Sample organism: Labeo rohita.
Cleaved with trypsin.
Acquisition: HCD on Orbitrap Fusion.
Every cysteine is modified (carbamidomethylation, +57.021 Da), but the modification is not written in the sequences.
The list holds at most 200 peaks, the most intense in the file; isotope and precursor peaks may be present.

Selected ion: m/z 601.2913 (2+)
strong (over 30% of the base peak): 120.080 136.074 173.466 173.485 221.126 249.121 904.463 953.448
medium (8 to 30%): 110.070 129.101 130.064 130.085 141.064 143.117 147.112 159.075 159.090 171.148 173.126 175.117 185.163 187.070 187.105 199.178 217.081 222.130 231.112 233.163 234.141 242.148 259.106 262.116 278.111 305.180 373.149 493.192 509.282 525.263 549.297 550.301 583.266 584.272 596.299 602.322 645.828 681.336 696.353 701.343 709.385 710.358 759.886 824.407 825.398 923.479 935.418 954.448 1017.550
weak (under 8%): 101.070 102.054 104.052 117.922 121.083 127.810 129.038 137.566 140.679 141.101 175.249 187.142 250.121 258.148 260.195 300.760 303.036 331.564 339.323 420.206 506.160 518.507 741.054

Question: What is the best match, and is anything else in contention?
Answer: TFEDIASGFSK
Match probability: 0.99
Next best: none in contention

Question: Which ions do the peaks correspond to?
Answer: 221.13 = a2, 249.12 = b2, 953.45 = y9, 120.08 = imm(F), 129.10 = y1-H2O, 824.41 = y8, 147.11 = y1, 596.30 = y6, 525.26 = y5, 954.45 = y9 M+1, 231.11 = b2-H2O, 234.14 = y2, 709.39 = y7, 493.19 = b4, 130.09 = y1-NH3, 222.13 = a2 M+1, 102.05 = imm(E), 121.08 = imm(F) M+1

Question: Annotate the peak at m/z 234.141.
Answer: Ion: y2. m/z: 234.141. Corresponds to the last 2 residues (SK), charge 1+.

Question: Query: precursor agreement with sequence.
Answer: The theoretical value, m/z 601.2904, yields a relative error of +1.5 ppm.